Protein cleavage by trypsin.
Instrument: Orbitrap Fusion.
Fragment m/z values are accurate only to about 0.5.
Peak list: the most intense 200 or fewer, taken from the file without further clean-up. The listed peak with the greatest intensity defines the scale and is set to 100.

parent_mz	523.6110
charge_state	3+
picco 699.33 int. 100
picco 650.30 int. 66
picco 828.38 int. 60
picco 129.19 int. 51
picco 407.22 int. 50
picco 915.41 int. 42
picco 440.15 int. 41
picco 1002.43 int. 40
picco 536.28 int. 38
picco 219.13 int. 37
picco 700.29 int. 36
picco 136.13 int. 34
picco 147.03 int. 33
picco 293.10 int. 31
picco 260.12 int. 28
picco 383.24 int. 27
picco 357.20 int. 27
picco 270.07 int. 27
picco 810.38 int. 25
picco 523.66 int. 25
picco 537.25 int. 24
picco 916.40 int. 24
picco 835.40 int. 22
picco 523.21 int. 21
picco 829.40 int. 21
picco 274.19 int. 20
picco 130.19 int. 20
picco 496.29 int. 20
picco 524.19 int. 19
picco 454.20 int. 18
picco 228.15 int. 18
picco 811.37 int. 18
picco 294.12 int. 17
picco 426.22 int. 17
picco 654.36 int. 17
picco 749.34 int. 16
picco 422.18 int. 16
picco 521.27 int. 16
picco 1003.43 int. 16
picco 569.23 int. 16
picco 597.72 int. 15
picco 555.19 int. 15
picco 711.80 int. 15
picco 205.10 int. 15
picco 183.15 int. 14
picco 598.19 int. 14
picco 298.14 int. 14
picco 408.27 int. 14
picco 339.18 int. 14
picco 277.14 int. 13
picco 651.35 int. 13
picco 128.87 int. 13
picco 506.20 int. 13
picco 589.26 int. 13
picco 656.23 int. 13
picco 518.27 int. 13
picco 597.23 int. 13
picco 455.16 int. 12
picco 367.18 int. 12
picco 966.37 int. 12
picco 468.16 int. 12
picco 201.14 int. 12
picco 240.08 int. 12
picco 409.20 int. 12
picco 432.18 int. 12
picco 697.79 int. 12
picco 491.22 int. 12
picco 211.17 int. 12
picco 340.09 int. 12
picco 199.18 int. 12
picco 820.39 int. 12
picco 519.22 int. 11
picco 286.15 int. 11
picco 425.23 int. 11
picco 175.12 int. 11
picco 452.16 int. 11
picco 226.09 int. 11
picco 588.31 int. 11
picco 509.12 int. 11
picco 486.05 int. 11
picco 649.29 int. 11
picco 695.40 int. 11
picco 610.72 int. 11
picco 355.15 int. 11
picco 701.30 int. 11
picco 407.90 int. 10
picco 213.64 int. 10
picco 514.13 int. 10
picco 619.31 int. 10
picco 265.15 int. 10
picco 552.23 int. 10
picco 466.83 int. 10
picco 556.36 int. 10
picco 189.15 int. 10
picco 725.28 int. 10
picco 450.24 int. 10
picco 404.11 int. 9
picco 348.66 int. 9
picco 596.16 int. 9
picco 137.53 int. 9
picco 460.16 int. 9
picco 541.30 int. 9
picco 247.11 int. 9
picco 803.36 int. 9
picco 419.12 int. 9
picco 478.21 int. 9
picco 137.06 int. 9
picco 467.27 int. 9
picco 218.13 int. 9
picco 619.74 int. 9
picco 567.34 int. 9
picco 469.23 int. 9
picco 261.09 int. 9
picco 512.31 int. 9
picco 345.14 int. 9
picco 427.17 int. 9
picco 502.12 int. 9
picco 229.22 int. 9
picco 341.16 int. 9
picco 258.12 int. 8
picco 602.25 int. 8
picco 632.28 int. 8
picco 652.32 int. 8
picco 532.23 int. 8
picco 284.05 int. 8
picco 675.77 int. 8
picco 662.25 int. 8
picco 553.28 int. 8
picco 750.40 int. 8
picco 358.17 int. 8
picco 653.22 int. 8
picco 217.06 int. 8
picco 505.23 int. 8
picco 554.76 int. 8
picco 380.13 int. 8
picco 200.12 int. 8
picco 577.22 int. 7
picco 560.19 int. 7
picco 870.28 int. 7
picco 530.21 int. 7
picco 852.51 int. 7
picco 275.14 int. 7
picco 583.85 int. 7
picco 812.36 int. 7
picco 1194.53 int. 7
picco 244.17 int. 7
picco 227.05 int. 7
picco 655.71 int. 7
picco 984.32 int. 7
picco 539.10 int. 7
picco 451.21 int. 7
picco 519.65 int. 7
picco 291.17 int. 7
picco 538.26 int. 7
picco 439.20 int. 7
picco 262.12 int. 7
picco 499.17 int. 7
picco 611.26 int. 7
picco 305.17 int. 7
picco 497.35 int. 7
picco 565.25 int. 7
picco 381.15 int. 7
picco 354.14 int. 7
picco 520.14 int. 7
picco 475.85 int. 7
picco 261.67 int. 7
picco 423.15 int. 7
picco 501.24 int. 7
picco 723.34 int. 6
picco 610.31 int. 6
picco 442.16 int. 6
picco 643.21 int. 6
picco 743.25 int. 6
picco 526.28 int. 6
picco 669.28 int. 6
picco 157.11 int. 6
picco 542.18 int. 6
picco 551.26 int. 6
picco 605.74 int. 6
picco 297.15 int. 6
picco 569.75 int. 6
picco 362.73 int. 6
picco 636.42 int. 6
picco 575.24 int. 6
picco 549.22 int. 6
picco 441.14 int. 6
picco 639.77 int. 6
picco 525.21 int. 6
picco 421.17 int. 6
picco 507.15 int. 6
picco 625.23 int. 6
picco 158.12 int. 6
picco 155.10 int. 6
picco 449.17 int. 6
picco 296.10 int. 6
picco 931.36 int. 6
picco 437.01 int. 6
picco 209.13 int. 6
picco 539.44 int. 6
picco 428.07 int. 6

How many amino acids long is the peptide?
Length: 13 residues.

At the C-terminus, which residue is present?
Lysine, K.

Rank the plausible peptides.
VKEPLSSEYEFLK (prob. 99%)

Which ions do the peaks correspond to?
* 136.13 = imm Y
* 147.03 = y1
* 228.15 = b2
* 260.12 = y2
* 339.18 = b3-H2O
* 357.20 = b3
* 358.17 = b3 isotope
* 407.22 = y3
* 454.20 = b4
* 536.28 = y4
* 567.34 = b5
* 654.36 = b6
* 699.33 = y5
* 700.29 = y5 isotope
* 711.80 = b12 2+
* 723.34 = b7-H2O
* 828.38 = y6
* 829.40 = y6 isotope
* 915.41 = y7
* 916.40 = y7 isotope
* 1002.43 = y8
* 1003.43 = y8 isotope

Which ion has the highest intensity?
Assignment for m/z 699.33: y5, i.e. the last 5 residues (YEFLK), charge 1+.

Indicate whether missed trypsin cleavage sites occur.
1 found, after K2.

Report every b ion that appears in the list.
b2, b3, b4, b5, b6 and b12.